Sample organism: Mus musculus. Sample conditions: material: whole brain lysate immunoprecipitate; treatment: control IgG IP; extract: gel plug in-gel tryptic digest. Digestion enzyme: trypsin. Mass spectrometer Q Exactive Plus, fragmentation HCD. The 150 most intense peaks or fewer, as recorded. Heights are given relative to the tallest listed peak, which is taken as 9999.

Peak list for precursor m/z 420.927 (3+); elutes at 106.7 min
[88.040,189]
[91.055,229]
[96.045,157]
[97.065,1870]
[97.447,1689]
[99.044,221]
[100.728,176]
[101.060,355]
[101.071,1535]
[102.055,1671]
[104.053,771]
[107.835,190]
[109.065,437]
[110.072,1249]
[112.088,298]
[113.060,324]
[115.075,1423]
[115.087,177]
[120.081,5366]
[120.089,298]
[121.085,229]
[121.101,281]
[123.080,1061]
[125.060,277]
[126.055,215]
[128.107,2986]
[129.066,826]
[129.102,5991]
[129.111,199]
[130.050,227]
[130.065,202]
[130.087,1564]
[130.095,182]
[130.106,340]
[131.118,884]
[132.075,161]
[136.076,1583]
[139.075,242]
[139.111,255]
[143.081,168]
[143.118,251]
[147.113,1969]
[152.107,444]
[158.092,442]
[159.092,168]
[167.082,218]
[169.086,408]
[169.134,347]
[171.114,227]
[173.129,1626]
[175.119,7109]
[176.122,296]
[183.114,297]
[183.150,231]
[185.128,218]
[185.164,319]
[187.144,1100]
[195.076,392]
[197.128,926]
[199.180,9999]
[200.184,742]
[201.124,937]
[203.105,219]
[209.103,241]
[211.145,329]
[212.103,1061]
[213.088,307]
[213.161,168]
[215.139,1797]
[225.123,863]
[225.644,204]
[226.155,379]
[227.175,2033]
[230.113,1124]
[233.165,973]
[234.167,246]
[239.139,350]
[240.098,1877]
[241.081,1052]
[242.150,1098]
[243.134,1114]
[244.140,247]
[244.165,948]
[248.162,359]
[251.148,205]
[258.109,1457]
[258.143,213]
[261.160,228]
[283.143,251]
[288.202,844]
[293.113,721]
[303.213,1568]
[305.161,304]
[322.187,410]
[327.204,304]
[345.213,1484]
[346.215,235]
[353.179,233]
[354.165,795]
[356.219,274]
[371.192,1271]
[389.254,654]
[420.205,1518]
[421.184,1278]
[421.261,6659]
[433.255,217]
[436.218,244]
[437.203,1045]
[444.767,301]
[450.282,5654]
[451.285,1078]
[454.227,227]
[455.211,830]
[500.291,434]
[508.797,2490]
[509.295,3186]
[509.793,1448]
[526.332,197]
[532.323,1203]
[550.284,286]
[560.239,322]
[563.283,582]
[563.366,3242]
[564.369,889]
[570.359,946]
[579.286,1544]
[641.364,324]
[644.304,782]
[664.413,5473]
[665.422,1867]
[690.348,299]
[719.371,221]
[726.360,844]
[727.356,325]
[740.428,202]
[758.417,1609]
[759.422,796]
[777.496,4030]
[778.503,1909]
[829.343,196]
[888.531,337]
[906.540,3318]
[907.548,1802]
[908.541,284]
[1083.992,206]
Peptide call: IIQELTIFKR
Est. probability: 0.99
Alternatives: none
Formula: C59H101N15O15 | Share of listed intensity explained: 54% | Cleavages seen: 8 of 9 | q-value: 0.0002 | Precursor neutral mass: 1259.759 Da | Order not shown by the fragments: none
Peak identities:
| m/z | ion |
|---|---|
| 175.119 | y1 |
| 303.213 | y2 |
| 450.282 | y3 |
| 225.644 | y3++ |
| 563.366 | y4 |
| 664.413 | y5 |
| 777.496 | y6 |
| 389.254 | y6++ |
| 906.540 | y7 |
| 227.175 | b2 |
| 158.092 | y1-NH3 |
| 433.255 | y3-NH3 |
| 888.531 | y7-H2O |
| 444.767 | y7-H2O++ |
| 508.797 | y8-H2O++ |
| 509.295 | y8-NH3++ |
| 199.180 | a2 |
| 187.144 | internal LT-CO |
| 197.128 | internal LT-H2O |
| 215.139 | internal LT |
| 225.123 | internal EL-H2O |
| 230.113 | internal QE-CO |
| 233.165 | internal IF-CO |
| 240.098 | internal QE-H2O |
| 242.150 | internal IQ |
| 243.134 | internal EL |
| 258.109 | internal QE |
| 261.160 | internal IF |
| 353.179 | internal IQE-H2O |
| 371.192 | internal IQE |
| 101.071 | immonium Q |
| 102.055 | immonium E |
| 112.088 | immonium R-NH3 |
| 120.081 | immonium F |
| 121.085 | immonium F isotope |
| 176.122 | y1 isotope |
| 200.184 | a2 isotope |
| 234.167 | internal IF-CO isotope |
| 244.140 | internal EL isotope |
| 451.285 | y3 isotope |
| 509.793 | y8-NH3++ isotope |
| 564.369 | y4 isotope |
| 665.422 | y5 isotope |
| 778.503 | y6 isotope |
| 907.548 | y7 isotope |